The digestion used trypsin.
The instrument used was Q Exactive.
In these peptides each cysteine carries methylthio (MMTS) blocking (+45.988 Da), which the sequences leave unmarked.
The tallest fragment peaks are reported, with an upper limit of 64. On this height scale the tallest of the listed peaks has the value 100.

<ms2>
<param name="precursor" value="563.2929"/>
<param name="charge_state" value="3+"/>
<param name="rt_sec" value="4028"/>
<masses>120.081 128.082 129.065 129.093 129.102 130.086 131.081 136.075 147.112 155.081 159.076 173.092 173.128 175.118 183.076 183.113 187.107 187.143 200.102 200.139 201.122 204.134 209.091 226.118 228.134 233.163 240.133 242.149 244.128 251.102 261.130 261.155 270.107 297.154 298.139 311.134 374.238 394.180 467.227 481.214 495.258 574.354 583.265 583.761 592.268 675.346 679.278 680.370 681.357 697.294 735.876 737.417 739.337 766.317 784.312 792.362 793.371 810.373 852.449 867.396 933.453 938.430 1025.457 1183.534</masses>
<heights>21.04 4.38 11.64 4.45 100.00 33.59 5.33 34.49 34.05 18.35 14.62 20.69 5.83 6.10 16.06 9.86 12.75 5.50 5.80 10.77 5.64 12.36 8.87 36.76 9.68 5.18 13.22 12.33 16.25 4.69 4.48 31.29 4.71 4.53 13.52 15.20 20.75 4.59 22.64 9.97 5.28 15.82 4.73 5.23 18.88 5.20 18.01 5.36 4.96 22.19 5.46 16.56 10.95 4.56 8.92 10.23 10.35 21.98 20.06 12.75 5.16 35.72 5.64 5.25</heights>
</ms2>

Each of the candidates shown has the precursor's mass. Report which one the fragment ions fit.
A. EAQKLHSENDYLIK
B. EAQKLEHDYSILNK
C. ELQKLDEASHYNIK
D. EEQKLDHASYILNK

Answer: B
b and y ions matched in the spectrum: 3 for A, 9 for B, 2 for C and 5 for D.

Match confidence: confident, 99%
Annotated peaks: 129.102 y1-H2O; 136.075 Y immonium; 147.112 y1; 130.086 y1-NH3; 261.155 y2; 467.227 b8-H2O++; 374.238 y3; 173.092 a2; 852.449 y7; 592.268 b10-H2O++; 737.417 y6; 244.128 y2-NH3; 183.076 b2-H2O; 574.354 y5; 311.134 b3-H2O; 735.876 y12-NH3++; 680.370 y11++; 131.081 y2++; 495.258 y8++; 1183.534 b10-H2O; 681.357 b6-H2O